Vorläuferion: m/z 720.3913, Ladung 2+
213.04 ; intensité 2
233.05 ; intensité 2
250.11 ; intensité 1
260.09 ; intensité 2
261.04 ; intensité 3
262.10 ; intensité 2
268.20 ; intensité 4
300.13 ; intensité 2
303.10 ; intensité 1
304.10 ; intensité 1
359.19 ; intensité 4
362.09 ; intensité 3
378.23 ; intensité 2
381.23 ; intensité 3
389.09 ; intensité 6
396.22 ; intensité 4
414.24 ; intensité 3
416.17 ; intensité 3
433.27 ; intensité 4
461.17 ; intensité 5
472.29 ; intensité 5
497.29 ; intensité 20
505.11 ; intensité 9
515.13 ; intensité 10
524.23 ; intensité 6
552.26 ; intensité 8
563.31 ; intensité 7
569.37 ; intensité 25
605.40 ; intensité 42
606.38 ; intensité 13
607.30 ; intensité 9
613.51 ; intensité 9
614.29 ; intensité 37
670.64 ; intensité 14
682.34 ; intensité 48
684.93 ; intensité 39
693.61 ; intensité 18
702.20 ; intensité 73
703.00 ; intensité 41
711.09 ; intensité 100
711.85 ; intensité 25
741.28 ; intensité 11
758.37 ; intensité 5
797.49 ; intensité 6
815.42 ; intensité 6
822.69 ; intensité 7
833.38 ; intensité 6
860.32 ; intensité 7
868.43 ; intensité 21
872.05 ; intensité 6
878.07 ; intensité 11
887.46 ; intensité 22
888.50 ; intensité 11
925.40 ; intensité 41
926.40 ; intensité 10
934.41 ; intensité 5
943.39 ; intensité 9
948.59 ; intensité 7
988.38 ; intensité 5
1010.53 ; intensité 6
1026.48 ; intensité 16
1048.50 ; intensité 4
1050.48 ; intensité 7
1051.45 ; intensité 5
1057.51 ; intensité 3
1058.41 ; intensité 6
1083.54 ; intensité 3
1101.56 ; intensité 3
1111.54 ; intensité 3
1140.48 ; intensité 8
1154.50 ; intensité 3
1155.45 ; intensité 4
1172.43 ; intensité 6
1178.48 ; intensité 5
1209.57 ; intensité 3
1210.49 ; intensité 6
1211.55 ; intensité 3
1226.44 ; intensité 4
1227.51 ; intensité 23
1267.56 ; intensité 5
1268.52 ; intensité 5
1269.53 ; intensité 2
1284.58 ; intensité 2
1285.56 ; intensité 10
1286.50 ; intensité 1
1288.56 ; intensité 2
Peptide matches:
1. VLSNTGWGQTQIK(+8.01), 0.99
Molecular formula: C57[13C]6H102N16[15N]2O20
Monoisotopic mass: 1438.7660 Da
Mass error: +1.4 ppm
Share of listed intensity explained: 49%
Bonds covered: 11 of 12
From protein: Trinucleotide repeat-containing gene 6B protein (TNRC6B, Q9UPQ9)
Neutral mass: 1438.768 Da
Ions assigned:
| m/z | ion |
|---|---|
| 213.04 | b2 |
| 250.11 | y2-H2O |
| 268.20 | y2 |
| 300.13 | b3 |
| 378.23 | y3-H2O |
| 414.24 | b4 |
| 497.29 | y4 |
| 515.13 | b5 |
| 605.40 | y11-H2O++ |
| 614.29 | y11++ |
| 670.64 | y12++ |
| 682.34 | y6 |
| 711.09 | precursor-H2O++ |
| 741.28 | b7-NH3 |
| 758.37 | b7 |
| 815.42 | b8 |
| 868.43 | y7 |
| 925.40 | y8 |
| 943.39 | b9 |
| 1026.48 | y9 |
| 1140.48 | y10 |
| 1154.50 | b11-H2O |
| 1155.45 | b11-NH3 |
| 1172.43 | b11 |
| 1209.57 | y11-H2O |
| 1210.49 | y11-NH3 |
| 1211.55 | y11-NH3 isotope |
| 1227.51 | y11 |
| 1267.56 | b12-H2O |
| 1268.52 | b12-NH3 |
| 1269.53 | b12-NH3 isotope |
| 1285.56 | b12 |
| 1286.50 | b12 isotope |

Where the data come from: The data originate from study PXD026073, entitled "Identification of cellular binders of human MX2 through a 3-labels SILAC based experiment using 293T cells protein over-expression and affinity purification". Biological source: Homo sapiens. Sample details: strain: 293T; material: cell lysate; extract: streptavidin affinity purification. Cleavage enzyme: trypsin. These spectra were measured on LTQ Orbitrap Velos. The fragment scans are low resolution (about ±0.5 m/z).